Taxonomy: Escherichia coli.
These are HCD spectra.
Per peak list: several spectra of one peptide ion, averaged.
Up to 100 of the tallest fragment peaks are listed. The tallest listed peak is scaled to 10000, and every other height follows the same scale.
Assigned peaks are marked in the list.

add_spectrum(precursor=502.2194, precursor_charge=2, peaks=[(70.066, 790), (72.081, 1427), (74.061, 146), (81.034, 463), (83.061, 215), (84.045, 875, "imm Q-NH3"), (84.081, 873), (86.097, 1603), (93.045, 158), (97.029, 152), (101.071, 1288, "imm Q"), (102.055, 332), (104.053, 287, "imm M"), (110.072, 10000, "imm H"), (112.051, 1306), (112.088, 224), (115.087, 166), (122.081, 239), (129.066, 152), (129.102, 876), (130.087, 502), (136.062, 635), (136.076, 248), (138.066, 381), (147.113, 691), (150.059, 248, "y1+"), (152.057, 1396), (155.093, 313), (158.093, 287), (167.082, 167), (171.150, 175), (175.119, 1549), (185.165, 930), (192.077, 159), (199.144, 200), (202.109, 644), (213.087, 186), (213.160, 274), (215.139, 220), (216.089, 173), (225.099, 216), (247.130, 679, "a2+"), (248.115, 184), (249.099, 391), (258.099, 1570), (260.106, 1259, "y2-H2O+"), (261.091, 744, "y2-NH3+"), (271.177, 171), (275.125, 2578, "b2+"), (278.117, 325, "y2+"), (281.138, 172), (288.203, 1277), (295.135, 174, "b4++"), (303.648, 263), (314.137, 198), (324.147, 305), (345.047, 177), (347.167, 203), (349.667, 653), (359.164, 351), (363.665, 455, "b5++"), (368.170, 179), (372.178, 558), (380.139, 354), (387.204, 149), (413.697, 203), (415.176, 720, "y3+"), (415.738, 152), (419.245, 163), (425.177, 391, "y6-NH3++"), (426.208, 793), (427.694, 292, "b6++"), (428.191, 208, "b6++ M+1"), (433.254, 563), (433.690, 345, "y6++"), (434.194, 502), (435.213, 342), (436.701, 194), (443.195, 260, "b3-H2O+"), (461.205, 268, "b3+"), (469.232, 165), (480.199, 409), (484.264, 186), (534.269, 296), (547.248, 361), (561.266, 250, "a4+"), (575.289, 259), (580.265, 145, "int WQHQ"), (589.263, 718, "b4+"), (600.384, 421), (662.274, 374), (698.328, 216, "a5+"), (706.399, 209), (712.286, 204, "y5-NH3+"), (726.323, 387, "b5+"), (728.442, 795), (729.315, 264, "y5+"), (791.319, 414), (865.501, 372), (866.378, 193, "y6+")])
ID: HHWQHQM
Probability correct: 98%
Mods: none
Elemental formula: C44H58N16O10S
Share of listed intensity explained: 42%
Cleavages seen: 6 of 6
Order taken from the database: none